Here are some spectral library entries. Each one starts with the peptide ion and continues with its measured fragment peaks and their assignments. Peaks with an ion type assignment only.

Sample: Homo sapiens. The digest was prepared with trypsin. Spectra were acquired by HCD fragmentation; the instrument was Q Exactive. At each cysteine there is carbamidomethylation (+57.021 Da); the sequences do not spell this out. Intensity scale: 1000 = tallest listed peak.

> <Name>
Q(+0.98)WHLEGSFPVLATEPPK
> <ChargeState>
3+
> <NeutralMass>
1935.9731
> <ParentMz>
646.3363
# Ion m/z|Relative intensity|Ion
1182.5632|62|b10
986.4415|163|b8
968.4298|219|b8-H2O
958.4431|45|a8
951.5621|109|y9
854.5020|106|y8
839.3710|111|b7
821.3599|138|b7-H2O
755.4312|429|y7
752.3387|46|b6
695.3165|62|b5
677.3063|43|b5-H2O
642.3469|303|y6
624.3390|40|y6-H2O
611.3422|33|int PVLATE
571.3098|139|y5
566.2731|75|b4
548.2640|42|b4-H2O
476.2805|86|y9++
470.2664|35|y4
453.1896|140|b3
452.2566|47|y4-H2O
435.1778|77|b3-H2O
341.2192|1000|y3
323.2088|67|y3-H2O
310.2131|46|int PVL
251.1513|39|int HL
244.1661|205|y2
226.1557|40|y2-H2O
197.1291|149|int PV
169.1341|224|int PV-CO
147.1132|40|y1
Estimated confidence: 0.99

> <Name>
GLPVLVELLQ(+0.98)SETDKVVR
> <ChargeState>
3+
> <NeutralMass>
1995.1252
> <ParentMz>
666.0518
# Ion m/z|Relative intensity|Ion
1418.7632|150|y12 iso1
1417.7490|147|y12
1288.7091|177|y11
1175.6301|408|y10
1062.5459|610|y9
933.5003|565|y8
914.0197|203|y16++ iso1
913.5225|165|y16++
865.4957|151|y15++ iso1
864.9941|131|y15++
846.4722|172|y7
815.4576|596|y14++
758.9147|401|y13++
717.4297|218|y6
709.3826|357|y12++
700.3779|101|y12-H2O++
651.4102|177|int PVLVEL
644.8629|208|y11++
616.3806|83|y5
609.3481|260|y16+++
588.3195|193|y10++
538.3257|161|int PVLVE
501.3520|313|y4
467.2552|159|y8++
455.2877|158|int LVEL
409.2821|143|int PVLV
373.2563|83|y3
342.2032|345|int LVE
310.2134|506|int LPV
274.1875|94|y2
243.1347|167|int EL
229.1191|209|int VE
215.1396|111|int EL-CO
213.1604|227|int VL
197.1291|837|int PV
185.1656|230|int VL-CO
175.1195|140|y1
169.1342|1000|int PV-CO
143.1184|385|a2
Estimated confidence: 0.99

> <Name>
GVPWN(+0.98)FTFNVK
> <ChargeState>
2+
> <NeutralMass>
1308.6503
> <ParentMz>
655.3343
# Ion m/z|Relative intensity|Ion
1153.5645|158|y9
1056.5171|688|y8
870.4384|1000|y7
755.4113|267|y6
608.3454|213|y5
577.2897|660|y9++
507.2951|145|y4
399.1667|265|int PWN(+0.98)
360.2261|172|y3
284.1404|570|int PW
256.1454|721|int PW-CO
246.1823|238|y2
159.0923|745|immonium W
147.1134|316|y1
130.0870|186|y1-NH3
129.1029|792|a2
Estimated confidence: 0.99